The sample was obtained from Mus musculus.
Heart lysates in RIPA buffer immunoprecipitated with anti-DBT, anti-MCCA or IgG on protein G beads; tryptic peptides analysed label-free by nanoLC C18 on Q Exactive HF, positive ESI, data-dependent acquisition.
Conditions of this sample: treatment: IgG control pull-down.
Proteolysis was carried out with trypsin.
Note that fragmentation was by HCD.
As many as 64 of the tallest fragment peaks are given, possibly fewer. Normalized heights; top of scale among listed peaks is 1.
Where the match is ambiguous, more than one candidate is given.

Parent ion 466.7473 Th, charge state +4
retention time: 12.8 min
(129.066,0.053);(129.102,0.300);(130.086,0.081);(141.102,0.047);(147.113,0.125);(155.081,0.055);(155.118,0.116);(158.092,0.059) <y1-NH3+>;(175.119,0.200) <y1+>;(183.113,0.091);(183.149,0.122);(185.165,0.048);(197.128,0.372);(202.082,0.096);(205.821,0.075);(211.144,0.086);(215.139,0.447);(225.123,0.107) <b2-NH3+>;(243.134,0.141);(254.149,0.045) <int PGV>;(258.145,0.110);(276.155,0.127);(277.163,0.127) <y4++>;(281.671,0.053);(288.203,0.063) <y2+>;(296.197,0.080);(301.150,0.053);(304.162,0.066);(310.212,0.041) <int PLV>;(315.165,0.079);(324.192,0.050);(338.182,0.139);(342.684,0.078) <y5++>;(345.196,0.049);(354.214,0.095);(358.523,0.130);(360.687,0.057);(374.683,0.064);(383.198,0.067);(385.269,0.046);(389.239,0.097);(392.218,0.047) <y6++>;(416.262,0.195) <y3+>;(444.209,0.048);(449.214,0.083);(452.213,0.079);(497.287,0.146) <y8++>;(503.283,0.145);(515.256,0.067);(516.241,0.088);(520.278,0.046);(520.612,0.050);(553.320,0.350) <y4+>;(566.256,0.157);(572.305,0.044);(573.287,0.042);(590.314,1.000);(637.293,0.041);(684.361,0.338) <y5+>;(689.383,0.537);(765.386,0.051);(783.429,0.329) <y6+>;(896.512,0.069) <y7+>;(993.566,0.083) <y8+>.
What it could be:
1) K[+42.0106]APGVM[+15.9949]DNPLVMHQLR, 0.50
2) [+42.0106]-KAPGVM[+15.9949]DNPLVMHQLR, 0.45
Same sequence; the site is what is uncertain.
Protein: Myosin-6 (Myh6, Q02566) | Position in protein: 681-696